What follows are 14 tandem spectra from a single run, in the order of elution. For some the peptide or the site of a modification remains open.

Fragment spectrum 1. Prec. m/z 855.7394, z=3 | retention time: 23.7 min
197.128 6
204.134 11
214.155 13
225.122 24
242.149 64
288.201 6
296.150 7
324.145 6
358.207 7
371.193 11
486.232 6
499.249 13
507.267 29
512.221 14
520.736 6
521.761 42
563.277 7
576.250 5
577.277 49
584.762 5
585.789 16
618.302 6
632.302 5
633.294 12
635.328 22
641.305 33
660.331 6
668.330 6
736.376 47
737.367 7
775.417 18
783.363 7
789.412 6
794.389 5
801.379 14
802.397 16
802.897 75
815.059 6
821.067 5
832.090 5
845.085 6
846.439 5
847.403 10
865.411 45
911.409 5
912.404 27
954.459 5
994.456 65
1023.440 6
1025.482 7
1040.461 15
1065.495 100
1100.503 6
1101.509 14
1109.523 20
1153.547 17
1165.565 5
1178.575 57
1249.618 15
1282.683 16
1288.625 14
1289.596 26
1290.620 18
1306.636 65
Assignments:
507.267,y4
635.328,y5 +Q
736.376,y6 +T
865.411,y7 +E
994.456,y8 +E
1065.495,y9 +A
1178.575,y10 +L
1306.636,y11 +Q
242.149,b2 +LQ
371.193,b3 +E
618.302,y5-NH3
847.403,y7-H2O
1288.625,y11-H2O
1289.596,y11-NH3
225.122,b2-NH3
911.409,b7-H2O
912.404,b7-NH3
214.155,a2
Sequences that fit: {"LQEDK[Carboxymethyl]EQMAQQLAEETQGFQR": "70%"}
Precursor neutral mass: 2564.196 Da

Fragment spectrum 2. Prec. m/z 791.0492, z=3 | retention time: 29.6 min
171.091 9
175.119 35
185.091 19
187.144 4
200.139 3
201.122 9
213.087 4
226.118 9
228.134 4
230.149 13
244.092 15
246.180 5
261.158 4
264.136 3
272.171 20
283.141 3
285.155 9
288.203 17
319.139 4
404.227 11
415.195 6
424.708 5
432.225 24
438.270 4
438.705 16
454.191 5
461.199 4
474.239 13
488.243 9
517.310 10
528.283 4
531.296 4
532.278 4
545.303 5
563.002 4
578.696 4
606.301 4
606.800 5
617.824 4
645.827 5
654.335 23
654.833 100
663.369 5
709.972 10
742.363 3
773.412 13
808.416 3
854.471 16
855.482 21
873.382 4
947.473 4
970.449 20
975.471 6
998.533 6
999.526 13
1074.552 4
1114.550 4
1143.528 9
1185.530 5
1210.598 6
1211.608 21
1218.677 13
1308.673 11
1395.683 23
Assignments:
175.119,y1 +R
532.278,y4 +ELD
873.382,y7 +PED
970.449,y8 +P
1185.530,y10 +SQ
1395.683,y12 +PL
438.705,b9^2+
975.471,b10 +V
488.243,b10^2+
947.473,a10
Sequences that fit: {"GRGGEHGPQVPLSQPPEDELDR with an M+1 precursor": "85%"}
Modified residues: none
From protein: Thyroid receptor-interacting protein 6 (TRIP6, Q15654)
Taxon: Homo sapiens
Precursor neutral mass: 2370.126 Da (M+1 peak)

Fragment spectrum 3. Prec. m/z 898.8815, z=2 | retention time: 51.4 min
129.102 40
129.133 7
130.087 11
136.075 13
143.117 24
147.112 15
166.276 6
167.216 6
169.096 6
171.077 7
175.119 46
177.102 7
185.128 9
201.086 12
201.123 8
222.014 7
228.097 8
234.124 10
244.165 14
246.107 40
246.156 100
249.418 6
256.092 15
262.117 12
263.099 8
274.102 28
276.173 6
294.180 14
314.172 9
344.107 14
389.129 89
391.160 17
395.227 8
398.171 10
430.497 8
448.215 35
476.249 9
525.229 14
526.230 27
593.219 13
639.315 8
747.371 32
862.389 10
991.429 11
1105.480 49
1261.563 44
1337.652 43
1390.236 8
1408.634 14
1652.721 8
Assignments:
175.119,y1 +R
246.156,y2 +A
448.215,y4 +SD
862.389,y8
991.429,y9 +E
1105.480,y10 +N
1261.563,y12 +GV
1408.634,y13 +F
274.102,b2 +[Carbamidomethyl]-SE
389.129,b3 +D
593.219,b5 +FG
256.092,b2-H2O
246.107,a2
185.128,internal-LA
Sequences that fit: {"[Carbamidomethyl]-SEDFGVNEDLADSDAR": "75%"}
Precursor neutral mass: 1795.748 Da

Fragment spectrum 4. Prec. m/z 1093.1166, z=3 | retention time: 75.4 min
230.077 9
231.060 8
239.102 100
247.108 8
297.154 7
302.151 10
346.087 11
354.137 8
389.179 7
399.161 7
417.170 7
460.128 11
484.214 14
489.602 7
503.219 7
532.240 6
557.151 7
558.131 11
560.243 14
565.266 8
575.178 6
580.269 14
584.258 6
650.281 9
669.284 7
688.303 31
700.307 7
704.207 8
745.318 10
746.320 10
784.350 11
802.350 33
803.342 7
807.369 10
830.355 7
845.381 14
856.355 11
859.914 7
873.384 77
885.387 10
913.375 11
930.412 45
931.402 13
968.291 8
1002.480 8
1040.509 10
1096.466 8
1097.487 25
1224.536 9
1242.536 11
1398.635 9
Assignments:
239.102,y2 +YG
302.151,b2 +[Carbamidomethyl]-FP
389.179,b3 +S
560.243,b5 +GN
688.303,b6 +Q
745.318,b7 +G
802.350,b8 +G
873.384,b9 +A
930.412,b10 +G
1242.536,b13 +PSQ
784.350,b8-H2O
856.355,b9-NH3
913.375,b10-NH3
1096.466,b12-H2O
1224.536,b13-H2O
230.077,internal-DN
231.060,internal-DD
346.087,internal-DDD
460.128,internal-DNDD
484.214,internal-PSGNQ
Sequences that fit: {"[Carbamidomethyl]-FPSGNQGGAGPSQGSGGGTGGSVYTEDNDDDLYG": "40%"}
Precursor neutral mass: 3276.328 Da

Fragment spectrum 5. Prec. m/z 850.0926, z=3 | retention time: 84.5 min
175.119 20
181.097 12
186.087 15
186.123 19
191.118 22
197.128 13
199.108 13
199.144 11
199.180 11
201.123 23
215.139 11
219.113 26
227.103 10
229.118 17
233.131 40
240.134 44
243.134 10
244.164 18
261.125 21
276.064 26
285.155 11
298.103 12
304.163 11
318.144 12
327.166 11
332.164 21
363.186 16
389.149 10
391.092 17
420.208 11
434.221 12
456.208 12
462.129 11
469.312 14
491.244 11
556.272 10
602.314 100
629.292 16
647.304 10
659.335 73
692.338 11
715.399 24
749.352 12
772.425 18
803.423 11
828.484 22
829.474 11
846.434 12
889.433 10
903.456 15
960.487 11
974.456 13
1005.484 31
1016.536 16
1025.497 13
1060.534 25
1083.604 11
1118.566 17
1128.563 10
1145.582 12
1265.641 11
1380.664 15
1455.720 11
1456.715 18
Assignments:
363.186,y3 +SEK
434.221,y4 +A
602.314,y6 +PA
715.399,y7 +I
828.484,y8 +L
647.304,b5
240.134,b2-H2O
629.292,b5-H2O
1128.563,b10-H2O
327.166,internal-PAAS
389.149,internal-C[Carbamidomethyl]DI
391.092,internal-DC[Carbamidomethyl]D
456.208,internal-PAASE
462.129,internal-ADC[Carbamidomethyl]D
Sequences that fit: {"AK[Carboxymethyl]PYEGSILEADC[Carbamidomethyl]DILIPAASEK": "30%"}
Precursor neutral mass: 2547.256 Da

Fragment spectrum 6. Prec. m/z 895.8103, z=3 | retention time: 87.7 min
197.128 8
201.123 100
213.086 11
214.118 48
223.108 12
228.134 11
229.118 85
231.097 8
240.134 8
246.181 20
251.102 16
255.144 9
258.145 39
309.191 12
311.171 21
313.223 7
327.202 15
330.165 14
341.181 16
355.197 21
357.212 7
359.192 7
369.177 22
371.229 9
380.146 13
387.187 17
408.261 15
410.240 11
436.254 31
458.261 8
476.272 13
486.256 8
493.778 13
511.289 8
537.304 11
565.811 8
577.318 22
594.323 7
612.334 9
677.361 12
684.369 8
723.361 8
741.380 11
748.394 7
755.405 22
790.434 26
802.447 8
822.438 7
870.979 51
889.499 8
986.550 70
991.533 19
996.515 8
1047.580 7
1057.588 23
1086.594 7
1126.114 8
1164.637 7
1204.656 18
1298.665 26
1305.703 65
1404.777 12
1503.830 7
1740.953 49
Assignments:
986.550,y8
493.778,y8^2+
537.304,y9^2+ +S
201.123,b2 +SL
359.192,b4 +AS
458.261,b5 +V
258.145,y2-H2O
387.187,y3-H2O
577.318,y10-NH3^2+
802.447,y13-NH3^2+
341.181,b4-H2O
371.229,internal-LASV
Sequences that fit: {"SLASVSYAAVDFFRPSAQRLIEEK with an M+1 precursor": "60%"}
Precursor neutral mass: 2684.409 Da (M+1 peak)

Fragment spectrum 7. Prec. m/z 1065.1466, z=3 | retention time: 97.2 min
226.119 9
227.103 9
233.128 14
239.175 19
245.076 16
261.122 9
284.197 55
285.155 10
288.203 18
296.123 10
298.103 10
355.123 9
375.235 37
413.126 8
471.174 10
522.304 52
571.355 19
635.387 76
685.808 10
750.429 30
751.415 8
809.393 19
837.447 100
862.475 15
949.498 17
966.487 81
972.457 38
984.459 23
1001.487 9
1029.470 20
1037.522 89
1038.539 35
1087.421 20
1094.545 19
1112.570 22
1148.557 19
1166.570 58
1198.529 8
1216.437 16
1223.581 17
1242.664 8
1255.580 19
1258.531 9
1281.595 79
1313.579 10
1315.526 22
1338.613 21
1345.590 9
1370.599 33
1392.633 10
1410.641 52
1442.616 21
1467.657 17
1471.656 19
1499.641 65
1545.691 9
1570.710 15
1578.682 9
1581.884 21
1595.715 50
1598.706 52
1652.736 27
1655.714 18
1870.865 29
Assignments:
288.203,y2 +IR
375.235,y3 +S
522.304,y4 +F
635.387,y5 +I
837.447,y7 +SD
966.487,y8 +E
1037.522,y9 +A
1166.570,y10 +E
1281.595,y11 +D
1410.641,y12 +E
1595.715,y14 +GQ
284.197,b3 +ALV
809.393,b7
972.457,b8 +Y
1255.580,b10 +PE[Carbamidomethyl]
1370.599,b11 +D
685.808,b11^2+
1499.641,b12 +E
1598.706,b13 +V
1655.714,b14 +G
1148.557,y10-H2O
1392.633,y12-H2O
1578.682,y14-NH3
1471.656,a12
1570.710,a13
233.128,internal-YP-CO
245.076,internal-DE
261.122,internal-YP
285.155,internal-VGQ
413.126,internal-DC[Carbamidomethyl]H
Sequences that fit: {"ALVLDC[Carbamidomethyl]HYPE[Carbamidomethyl]DEVGQEDEAESDIFSIR": "60%", "ALVLDC[Carbamidomethyl]HYPED[Carbamidomethyl]EVGQEDEAESDIFSIR": "5%"}
The doubt is over which residue is modified.
Precursor neutral mass: 3192.418 Da

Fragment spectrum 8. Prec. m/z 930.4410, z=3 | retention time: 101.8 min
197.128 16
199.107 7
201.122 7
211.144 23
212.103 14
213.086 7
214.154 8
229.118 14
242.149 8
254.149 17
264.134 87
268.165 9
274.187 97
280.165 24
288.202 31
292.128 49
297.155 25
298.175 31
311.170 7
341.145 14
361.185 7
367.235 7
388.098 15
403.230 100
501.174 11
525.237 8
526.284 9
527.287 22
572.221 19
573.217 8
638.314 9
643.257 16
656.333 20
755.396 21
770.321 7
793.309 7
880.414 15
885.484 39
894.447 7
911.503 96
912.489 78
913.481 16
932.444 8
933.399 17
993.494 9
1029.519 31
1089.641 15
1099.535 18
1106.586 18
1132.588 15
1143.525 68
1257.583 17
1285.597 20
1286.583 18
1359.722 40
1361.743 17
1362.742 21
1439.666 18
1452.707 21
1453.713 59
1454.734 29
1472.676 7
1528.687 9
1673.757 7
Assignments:
770.321,y7
933.399,y8 +Y
1143.525,y10 +PL
1439.666,y13 +PAQ
1673.757,y15 +FS
341.145,y6-H2O^2+
Sequences that fit: {"QGQSGIISC[Carbamidomethyl]IAFSPAQPLYAC[Carbamidomethyl]GSYGR with an M+1 precursor": "45%", "QGQ[Deamidated]SGIISC[Carbamidomethyl]IAFSPAQPLYAC[Carbamidomethyl]GSYGR": "10%"}
A deamidated peptide is hard to tell from a heavier isotope of the unmodified one.
Precursor neutral mass: 2788.301 Da (M+1 peak)

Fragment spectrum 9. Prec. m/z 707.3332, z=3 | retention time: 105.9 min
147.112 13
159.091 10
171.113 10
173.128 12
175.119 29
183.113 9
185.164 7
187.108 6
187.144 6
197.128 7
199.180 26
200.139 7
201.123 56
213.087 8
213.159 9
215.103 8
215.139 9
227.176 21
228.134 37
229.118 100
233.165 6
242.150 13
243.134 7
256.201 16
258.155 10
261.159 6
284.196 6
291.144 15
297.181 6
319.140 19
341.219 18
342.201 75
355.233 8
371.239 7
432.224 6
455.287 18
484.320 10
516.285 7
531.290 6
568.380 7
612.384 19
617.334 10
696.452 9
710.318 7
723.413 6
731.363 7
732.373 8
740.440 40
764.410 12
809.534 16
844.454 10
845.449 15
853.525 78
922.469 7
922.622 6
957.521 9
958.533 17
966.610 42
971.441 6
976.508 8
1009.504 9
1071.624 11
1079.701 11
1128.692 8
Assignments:
175.119,y1 +R
516.285,y4 +VQN
617.334,y5 +T
764.410,y6 +F
922.469,y8 +GT
1009.504,y9 +S
319.140,b2 +[Carbamidomethyl]-NF
432.224,b3 +L
710.318,b5 +YD
291.144,a2
Sequences that fit: {"[Carbamidomethyl]-NFLYDIAGC[Carbamidomethyl]SGTFTVQNR": "35%"}
Precursor neutral mass: 2118.978 Da

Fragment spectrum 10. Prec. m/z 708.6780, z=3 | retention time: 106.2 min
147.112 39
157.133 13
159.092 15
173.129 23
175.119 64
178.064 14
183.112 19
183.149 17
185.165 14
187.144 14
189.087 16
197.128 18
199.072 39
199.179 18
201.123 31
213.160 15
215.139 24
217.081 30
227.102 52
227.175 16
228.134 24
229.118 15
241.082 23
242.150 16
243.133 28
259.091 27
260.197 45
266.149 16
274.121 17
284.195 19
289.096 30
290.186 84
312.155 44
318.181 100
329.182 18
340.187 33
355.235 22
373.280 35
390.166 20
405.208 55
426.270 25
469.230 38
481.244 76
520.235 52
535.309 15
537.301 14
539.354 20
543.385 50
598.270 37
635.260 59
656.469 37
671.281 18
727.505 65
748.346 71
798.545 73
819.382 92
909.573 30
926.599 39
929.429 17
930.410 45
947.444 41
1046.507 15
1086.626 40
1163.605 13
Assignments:
175.119,y1 +R
405.208,y3 +TE
520.235,y4 +D
635.260,y5 +D
748.346,y6 +L
819.382,y7 +A
947.444,y8 +Q
1046.507,y9 +V
318.181,b2 +[Carbamidomethyl]-IF
481.244,b3 +Y
929.429,y8-H2O
930.410,y8-NH3
290.186,a2
340.187,internal-PEI
390.166,internal-YPE
469.230,internal-PEIE
598.270,internal-PEIEE
Sequences that fit: {"[Carbamidomethyl]-IFYPEIEEVQALDDTER": "70%"}
Precursor neutral mass: 2123.012 Da

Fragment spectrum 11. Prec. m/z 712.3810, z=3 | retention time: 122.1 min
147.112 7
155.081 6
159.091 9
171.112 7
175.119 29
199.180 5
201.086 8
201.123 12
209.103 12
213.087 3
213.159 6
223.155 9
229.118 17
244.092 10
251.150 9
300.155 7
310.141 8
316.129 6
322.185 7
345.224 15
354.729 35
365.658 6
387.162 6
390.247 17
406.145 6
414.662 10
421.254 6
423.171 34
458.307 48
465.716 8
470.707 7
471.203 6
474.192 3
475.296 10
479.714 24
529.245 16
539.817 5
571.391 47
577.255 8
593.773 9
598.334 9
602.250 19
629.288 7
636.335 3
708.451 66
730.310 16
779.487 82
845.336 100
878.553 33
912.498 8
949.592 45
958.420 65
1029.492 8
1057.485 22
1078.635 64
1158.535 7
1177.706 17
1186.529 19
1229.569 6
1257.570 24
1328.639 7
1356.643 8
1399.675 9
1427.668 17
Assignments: none
Sequences that fit: unidentified
Precursor neutral mass: 2134.121 Da

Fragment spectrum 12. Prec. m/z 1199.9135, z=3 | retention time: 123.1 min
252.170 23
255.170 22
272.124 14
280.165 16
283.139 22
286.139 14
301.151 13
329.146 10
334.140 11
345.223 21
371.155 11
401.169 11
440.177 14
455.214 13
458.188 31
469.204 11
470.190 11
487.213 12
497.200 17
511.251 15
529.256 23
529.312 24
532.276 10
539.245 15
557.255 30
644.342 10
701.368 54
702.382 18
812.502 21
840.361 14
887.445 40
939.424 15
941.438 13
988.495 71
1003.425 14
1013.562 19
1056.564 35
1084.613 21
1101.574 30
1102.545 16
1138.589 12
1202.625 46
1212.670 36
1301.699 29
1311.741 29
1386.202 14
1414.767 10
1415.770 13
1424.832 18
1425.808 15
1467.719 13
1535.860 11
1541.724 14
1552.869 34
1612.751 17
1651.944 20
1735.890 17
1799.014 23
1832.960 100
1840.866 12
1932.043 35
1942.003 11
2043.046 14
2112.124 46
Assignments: none
Sequences that fit: unidentified
Precursor neutral mass: 3596.719 Da

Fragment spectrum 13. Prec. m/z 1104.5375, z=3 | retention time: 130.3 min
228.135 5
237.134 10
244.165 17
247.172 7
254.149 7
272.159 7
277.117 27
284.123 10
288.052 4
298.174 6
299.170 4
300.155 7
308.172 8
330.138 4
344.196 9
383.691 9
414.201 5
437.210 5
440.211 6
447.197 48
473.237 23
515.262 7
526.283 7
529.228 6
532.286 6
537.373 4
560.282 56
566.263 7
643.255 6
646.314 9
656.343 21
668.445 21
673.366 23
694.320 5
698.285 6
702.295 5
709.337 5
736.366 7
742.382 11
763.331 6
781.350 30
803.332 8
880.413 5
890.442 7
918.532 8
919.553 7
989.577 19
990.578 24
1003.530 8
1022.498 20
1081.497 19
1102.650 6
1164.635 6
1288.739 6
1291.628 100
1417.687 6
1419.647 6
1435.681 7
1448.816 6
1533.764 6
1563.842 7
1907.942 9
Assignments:
566.263,y5
694.320,y6 +Q
781.350,y7 +S
880.413,y8 +V
1081.497,y10 +SN
1291.628,y12 +PL
646.314,y12^2+
1533.764,y14 +EI
890.442,y16^2+ +VF
447.197,b4
560.282,b5 +L
673.366,b6 +L
1022.498,b9 +SFD
1435.681,b13
1907.942,b17
763.331,y7-H2O
656.343,b6-NH3
742.382,b7-H2O
1417.687,b13-H2O
532.286,a5
277.117,internal-FE
298.174,internal-PLS
299.170,internal-GQL
344.196,internal-PVF
414.201,internal-IGDQ
440.211,internal-DQPV
473.237,internal-PVFE
Sequences that fit: {"[Carbamidomethyl]-FGGQLLSFDIGDQPVFEIPLSNVSQC[Carbamidomethyl]TTGK": "40%"}
Precursor neutral mass: 3310.591 Da

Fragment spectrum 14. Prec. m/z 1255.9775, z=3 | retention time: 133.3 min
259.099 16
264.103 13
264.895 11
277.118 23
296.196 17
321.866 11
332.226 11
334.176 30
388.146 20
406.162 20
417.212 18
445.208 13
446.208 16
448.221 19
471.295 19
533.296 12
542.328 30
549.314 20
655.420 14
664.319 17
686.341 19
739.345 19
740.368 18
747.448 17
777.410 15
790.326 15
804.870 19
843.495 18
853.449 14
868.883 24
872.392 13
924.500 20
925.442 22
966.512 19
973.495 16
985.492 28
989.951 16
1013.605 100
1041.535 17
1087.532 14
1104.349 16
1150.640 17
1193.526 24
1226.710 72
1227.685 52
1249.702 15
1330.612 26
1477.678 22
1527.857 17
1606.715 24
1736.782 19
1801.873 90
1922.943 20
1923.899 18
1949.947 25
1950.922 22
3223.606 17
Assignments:
471.295,y4
542.328,y5 +A
655.420,y6 +I
843.495,y8 +TS
1013.605,y10 +GL
1226.710,y12 +NV
1527.857,y15 +STI
388.146,b4
1087.532,b10
1736.782,b15
868.883,b15^2+
925.442,b16^2+ +L
989.951,b17^2+ +E
1801.873,b33-NH3^2+
406.162,internal-EFE
Sequences that fit: {"SNEGK[Carboxymethyl]LEGLTDEFEELEFLSTINVGLTSIANLPK": "35%"}
Precursor neutral mass: 3764.911 Da

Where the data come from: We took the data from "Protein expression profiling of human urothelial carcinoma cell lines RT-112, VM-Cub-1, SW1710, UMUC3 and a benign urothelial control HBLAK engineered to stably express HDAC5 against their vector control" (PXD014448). Sample source (organism): Homo sapiens. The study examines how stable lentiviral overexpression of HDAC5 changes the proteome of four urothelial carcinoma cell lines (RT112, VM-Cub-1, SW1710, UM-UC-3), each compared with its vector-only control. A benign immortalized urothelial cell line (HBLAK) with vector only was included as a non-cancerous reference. Sample conditions: strain: UM-UC-3; material: cultured cells; genotype: HDAC5 overexpression (lentiviral); health: urothelial carcinoma; medium: DMEM GlutaMAX with 10% fetal calf serum. The protease used was trypsin. Spectra were recorded on Q Exactive using HCD fragmentation.